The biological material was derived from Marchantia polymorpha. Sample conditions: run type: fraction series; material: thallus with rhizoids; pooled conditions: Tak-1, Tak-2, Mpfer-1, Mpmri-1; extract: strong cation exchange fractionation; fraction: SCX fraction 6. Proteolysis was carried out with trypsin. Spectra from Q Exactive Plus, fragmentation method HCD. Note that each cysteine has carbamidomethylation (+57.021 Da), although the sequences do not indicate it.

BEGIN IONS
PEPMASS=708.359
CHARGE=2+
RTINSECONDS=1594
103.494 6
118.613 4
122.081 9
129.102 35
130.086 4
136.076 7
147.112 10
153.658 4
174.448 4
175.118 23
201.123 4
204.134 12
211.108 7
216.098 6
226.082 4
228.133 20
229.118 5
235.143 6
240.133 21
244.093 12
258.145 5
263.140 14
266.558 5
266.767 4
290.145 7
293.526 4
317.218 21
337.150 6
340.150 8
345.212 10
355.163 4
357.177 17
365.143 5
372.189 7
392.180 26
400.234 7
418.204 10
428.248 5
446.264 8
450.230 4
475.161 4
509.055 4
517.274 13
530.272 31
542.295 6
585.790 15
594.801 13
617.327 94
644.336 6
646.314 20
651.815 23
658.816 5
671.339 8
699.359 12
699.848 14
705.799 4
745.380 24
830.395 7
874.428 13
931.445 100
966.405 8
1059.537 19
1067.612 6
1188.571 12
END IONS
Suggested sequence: LNEKGEVEVQDR
P(correct): 99%
Not ruled out: nothing close
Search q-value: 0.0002; Observed mass: 1414.703 Da
Assignments:
175.12	y1 +R
290.15	y2 +D
418.20	y3 +Q
517.27	y4 +V
646.31	y5 +E
745.38	y6 +V
874.43	y7 +E
931.45	y8 +G
1059.54	y9 +K
530.27	y9^2+
1188.57	y10 +E
594.80	y10^2+
651.82	y11^2+ +N
228.13	b2 +LN
357.18	b3 +E
542.30	b5 +KG
671.34	b6 +E
450.23	b8^2+ +VE
585.79	y10-H2O^2+
211.11	b2-NH3
340.15	b3-NH3
699.36	precursor-H2O^2+
699.85	precursor-NH3^2+
201.12	int. EV-CO
216.10	int. NE-CO
226.08	int. NE-H2O
229.12	int. EV
240.13	int. EK-H2O
244.09	int. NE
258.15	int. EK
372.19	int. NEK